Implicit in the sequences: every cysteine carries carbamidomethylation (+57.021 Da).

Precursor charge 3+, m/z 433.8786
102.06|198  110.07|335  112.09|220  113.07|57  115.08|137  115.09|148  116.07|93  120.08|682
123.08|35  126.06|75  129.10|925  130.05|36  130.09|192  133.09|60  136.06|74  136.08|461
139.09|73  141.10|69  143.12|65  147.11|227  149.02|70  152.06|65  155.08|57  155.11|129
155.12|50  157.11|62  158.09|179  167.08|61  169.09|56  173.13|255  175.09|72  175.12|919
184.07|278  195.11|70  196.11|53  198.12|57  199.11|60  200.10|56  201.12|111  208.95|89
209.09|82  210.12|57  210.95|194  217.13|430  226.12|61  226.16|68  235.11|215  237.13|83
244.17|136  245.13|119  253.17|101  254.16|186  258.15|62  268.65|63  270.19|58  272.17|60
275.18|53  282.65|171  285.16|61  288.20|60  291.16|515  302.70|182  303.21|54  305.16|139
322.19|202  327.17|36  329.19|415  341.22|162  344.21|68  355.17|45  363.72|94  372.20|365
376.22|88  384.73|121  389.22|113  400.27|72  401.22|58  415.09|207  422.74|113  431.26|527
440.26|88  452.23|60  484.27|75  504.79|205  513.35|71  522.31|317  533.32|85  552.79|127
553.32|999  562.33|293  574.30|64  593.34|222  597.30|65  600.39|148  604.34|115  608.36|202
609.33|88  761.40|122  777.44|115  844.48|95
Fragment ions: immonium R-NH3 = 112.09, immonium F = 120.08, y1-H2O = 157.11, y1-NH3 = 158.09, y1 = 175.12, b2 = 258.15, y2-NH3 = 305.16, y2 = 322.19, a3 = 344.21, b3-NH3 = 355.17, b3 = 372.20, precursor-H3PO4^3+ = 401.22, b4-NH3 = 452.23, y4 = 522.31, y5 = 593.34
Interpretation: RTNPS(ph)AASLFR
Chance of being right: 0.99
Modified residues: phosphorylation on S5 | Chemical formula: C52H87N18O19P | Precursor mass error: +0.6 ppm | Share of listed intensity explained: 22% | Backbone bonds with an ion: 6 of 10 | Protein: TRAPP complex protein TRS85 (NCU05213, Q7S9C1) | Species: Neurospora crassa | Order not shown by the fragments: R1-T2, P4-A6, S8-L9

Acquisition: Organism of origin: Neurospora crassa. Experimental condition: strain: FGSC 2489; genotype: wild type; medium: Vogel's salts, pre-grown on 2% sucrose; treatment: D-xylose; dose: 2 mM; time: 2 minute; extract: IMAC phosphopeptide enrichment. The sample was digested using trypsin. Instrument = Q Exactive.